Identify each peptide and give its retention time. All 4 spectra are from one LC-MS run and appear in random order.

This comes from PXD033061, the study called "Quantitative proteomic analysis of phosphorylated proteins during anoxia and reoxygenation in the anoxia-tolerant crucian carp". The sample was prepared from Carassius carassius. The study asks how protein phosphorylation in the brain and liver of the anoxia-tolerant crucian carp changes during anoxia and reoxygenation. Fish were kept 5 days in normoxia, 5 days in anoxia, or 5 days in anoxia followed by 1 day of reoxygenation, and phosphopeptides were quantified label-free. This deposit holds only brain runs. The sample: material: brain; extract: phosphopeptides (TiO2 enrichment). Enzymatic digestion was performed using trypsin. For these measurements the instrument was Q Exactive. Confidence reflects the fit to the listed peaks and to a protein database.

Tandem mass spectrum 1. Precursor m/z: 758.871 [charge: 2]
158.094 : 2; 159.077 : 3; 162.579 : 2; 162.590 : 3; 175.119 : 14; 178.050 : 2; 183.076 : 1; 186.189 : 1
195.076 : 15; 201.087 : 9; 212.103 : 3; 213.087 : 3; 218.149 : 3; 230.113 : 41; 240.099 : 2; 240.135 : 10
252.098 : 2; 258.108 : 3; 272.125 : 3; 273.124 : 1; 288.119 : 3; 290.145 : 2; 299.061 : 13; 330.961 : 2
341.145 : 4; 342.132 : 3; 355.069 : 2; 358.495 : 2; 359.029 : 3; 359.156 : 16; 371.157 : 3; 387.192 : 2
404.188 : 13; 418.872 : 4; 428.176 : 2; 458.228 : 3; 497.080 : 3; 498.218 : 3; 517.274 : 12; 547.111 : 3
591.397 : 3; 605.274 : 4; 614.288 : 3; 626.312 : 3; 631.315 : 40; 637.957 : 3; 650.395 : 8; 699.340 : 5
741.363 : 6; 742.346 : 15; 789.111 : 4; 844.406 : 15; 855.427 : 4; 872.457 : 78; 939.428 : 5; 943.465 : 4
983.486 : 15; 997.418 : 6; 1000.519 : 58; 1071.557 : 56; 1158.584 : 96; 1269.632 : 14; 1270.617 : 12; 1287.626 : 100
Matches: {"TQESAQLQNLNDR": "almost certain, 99%"}
Assignments: y1-NH3+ 158.09, int SA 159.08, y1+ 175.12, b2-H2O+ 212.10, b2-NH3+ 213.09, b2+ 230.11, int QE-H2O 240.10, int QE 258.11, int ESA 288.12, y2+ 290.15, b3-H2O+ 341.15, b3-NH3+ 342.13, b3+ 359.16, y3+ 404.19, b4-H2O+ 428.18, y4+ 517.27, y5-NH3+ 614.29, y5+ 631.32, y12-H2O++ 699.34, y6-H2O+ 741.36, y6-NH3+ 742.35, y7-NH3+ 855.43, y7+ 872.46, y8-NH3+ 983.49, y8+ 1000.52, y9+ 1071.56, y10+ 1158.58, y11+ 1287.63
Elution time: 32.0 minutes

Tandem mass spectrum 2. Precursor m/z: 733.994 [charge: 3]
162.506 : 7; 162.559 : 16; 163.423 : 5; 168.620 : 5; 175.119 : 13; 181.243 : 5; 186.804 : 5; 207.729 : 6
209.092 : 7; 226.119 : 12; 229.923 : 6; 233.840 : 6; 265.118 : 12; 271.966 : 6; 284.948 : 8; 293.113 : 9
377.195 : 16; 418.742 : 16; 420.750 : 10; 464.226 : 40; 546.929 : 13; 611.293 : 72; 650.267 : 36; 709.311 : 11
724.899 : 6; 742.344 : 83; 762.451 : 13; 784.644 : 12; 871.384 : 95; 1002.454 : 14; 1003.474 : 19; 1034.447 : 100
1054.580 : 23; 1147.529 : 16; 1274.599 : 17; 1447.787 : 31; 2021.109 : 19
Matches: {"DKYQSSDTQIYEMFSAMR": "almost certain, 99%"}
Assignments: y1+ 175.12, b2-H2O+ 226.12, int YE-CO 265.12, int YE 293.11, y3+ 377.20, y4+ 464.23, y5+ 611.29, b6+ 709.31, y6+ 742.34, y7+ 871.38, y8+ 1034.45, y9+ 1147.53
Elution time: 125.4 minutes

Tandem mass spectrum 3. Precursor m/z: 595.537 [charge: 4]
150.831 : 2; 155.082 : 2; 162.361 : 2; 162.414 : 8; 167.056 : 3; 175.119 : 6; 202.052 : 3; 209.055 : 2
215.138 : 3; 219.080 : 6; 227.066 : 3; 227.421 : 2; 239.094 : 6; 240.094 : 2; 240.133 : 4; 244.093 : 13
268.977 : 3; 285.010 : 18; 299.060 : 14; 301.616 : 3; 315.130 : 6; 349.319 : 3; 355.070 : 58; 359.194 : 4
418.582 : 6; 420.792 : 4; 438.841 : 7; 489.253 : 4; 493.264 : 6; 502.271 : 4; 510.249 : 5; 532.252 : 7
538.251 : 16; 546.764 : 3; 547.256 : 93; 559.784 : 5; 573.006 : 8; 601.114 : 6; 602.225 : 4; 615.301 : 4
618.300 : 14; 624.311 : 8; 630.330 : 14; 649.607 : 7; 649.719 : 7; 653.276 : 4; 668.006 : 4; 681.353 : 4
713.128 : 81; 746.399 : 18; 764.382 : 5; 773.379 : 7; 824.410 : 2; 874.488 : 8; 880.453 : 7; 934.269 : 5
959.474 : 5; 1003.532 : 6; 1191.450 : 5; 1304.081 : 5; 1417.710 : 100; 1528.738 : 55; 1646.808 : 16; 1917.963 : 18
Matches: {"DQAM[Oxidation]ASLTQGIEDEKKEQWR": "almost certain, 99%"}
Assignments: y1+ 175.12, int LT 215.14, int AM[Oxidation] 219.08, b2-NH3+ 227.07, b2+ 244.09, b3+ 315.13, y3+ 489.25, y7-H2O++ 493.26, y7++ 502.27, y8++ 559.78, b6-H2O+ 602.23, y9-H2O++ 615.30, y4+ 618.30, y9++ 624.31, y5+ 746.40, y12-H2O++ 764.38, y12++ 773.38, y6+ 874.49, y14++ 880.45, y16++ 959.47, y7+ 1003.53, y11+ 1417.71, y12-NH3+ 1528.74, y13+ 1646.81, y16+ 1917.96
Elution time: 61.5 minutes

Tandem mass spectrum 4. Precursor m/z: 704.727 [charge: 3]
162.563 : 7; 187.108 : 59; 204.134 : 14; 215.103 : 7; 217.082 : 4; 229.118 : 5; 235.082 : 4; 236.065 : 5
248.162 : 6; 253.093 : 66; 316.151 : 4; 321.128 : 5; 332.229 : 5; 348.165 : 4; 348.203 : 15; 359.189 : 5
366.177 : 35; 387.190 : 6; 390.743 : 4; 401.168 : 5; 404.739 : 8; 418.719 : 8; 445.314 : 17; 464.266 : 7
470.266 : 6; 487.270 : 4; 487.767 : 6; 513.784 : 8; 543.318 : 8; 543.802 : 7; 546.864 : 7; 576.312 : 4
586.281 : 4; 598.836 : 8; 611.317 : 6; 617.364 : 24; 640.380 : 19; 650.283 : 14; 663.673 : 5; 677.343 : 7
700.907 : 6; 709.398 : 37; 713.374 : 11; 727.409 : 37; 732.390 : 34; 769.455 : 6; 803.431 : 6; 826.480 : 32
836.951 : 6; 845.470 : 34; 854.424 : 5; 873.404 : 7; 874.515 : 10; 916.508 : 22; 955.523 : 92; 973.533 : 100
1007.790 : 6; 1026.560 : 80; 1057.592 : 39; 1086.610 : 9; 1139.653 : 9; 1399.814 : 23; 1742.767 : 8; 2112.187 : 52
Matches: {"RAIEGLSVEALGALDGDLKGK": "almost certain, 99%"}
Assignments: y2-NH3+ 187.11, y2+ 204.13, int VE 229.12, int SVE 316.15, y3+ 332.23, int EGLS 387.19, int LDGD 401.17, b8-H2O++ 404.74, y4+ 445.31, y10++ 487.27, b10++ 513.78, y5-NH3+ 543.32, b12++ 598.84, y6+ 617.36, b6+ 640.38, b7-H2O+ 709.40, b7+ 727.41, y7+ 732.39, b8+ 826.48, y8+ 845.47, y9+ 916.51, b9+ 955.52, y10+ 973.53, b10+ 1026.56, y11+ 1086.61, b11+ 1139.65
Elution time: 104.8 minutes